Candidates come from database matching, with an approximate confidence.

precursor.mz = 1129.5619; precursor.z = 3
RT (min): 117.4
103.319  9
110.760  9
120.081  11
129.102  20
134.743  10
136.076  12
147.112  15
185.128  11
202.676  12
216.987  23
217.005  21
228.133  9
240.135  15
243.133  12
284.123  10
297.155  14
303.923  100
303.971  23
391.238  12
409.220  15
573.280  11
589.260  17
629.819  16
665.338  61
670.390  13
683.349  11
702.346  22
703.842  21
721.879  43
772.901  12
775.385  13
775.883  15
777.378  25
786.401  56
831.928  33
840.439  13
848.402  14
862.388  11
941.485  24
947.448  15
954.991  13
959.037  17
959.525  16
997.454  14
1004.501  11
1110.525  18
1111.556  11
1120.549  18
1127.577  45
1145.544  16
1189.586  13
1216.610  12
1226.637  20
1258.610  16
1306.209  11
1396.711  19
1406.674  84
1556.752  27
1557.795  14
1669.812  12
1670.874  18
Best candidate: TDTW(diox)PKDVGILALEVYFPAQYVDQTDLEK (0.35)
Observed mass: 3385.664 Da
Ion assignments:
120.081,imm F
129.102,y1-H2O
136.076,imm Y
147.112,y1
297.155,int(PAQ)
573.280,b10^2+
629.819,b11^2+
665.338,b12^2+
703.842,y12^2+
721.879,b13^2+
777.378,y13^2+
786.401,b14^2+
848.402,y7
1110.525,y9
1145.544,b10
1406.674,y12
1670.874,b15

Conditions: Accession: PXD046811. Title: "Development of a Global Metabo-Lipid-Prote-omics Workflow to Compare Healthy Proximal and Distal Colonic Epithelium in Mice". Organism of origin: Mus musculus. Conditions of this sample: genotype: wild type; health: healthy. Digestion was done with trypsin. Note that the data were acquired on Q Exactive HF-X with HCD fragmentation.